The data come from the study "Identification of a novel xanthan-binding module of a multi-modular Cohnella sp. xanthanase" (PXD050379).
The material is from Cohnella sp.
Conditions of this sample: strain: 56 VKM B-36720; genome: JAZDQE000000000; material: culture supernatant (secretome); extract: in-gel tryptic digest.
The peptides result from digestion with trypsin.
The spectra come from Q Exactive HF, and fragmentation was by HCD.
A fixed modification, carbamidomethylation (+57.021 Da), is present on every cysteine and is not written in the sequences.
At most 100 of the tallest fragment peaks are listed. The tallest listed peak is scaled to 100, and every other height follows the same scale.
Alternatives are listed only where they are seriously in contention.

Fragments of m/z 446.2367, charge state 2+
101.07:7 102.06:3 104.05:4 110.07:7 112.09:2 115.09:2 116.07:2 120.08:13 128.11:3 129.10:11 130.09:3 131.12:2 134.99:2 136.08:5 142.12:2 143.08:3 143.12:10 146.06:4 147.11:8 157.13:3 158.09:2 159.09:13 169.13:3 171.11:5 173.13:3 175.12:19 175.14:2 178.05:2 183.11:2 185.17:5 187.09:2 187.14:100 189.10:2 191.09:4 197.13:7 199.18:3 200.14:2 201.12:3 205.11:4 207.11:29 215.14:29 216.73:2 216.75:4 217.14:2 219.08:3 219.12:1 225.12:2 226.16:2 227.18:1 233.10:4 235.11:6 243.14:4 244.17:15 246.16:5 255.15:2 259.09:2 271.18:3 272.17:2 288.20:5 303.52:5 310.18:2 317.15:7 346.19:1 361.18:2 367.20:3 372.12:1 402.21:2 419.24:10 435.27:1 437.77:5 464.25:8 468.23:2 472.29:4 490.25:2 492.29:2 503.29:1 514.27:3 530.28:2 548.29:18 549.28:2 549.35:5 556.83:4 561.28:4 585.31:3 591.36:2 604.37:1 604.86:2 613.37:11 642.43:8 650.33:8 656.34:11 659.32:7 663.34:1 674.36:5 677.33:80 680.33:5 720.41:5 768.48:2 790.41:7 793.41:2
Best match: TLEEMLR
ID confidence: very high, 99%
Other contenders: none close
Modifications: none
Molecular formula: C37H66N10O13S
Calculated mass: 890.4532 Da
Precursor error: +6.4 ppm
Cleavages seen: 6 of 6
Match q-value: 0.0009
Measured neutral mass: 890.459 Da
Residues the ladder does not order: none
Peak annotations: 102.06: Imm-E, 104.05: Imm-M, 112.09: Imm-R-NH3, 158.09: y1-NH3, 175.12: y1, 187.14: a2, 197.13: b2-H2O, 215.14: b2, 225.12: int. LE-H2O, 243.14: int. LE, 259.09: int. EE, 271.18: y2-NH3, 288.20: y2, 402.21: y3-NH3, 419.24: y3, 530.28: y4-H2O, 548.29: y4, 659.32: y5-H2O, 677.33: y5, 790.41: y6